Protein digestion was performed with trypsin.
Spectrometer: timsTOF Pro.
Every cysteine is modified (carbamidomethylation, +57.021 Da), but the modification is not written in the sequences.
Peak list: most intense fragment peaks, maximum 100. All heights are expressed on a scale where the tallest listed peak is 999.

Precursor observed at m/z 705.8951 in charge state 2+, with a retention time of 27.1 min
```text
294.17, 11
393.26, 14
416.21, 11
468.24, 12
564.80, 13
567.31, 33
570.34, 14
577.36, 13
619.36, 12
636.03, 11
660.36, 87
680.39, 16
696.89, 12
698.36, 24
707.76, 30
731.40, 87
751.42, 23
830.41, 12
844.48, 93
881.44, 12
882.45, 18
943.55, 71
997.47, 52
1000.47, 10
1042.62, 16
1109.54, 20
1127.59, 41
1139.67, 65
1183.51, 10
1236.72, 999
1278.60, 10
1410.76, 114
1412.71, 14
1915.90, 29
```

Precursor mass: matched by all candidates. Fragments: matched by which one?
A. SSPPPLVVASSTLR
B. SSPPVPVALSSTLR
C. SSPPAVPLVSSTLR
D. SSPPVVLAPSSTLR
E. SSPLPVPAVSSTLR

It's D: SSPPVVLAPSSTLR. Matched fragment ions of the b and y series: 4 for A, 6 for B, 4 for C, 12 for D and 3 for E.

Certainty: 0.99
Identified fragments: b_5 468.24, b_6 567.31, y_11++ 570.34, y_6 660.36, b_7 680.39, parent-H2O++ 696.89, y_7 731.40, b_8 751.42, y_8 844.48, y_9 943.55, y_10 1042.62, y_11 1139.67, y_12 1236.72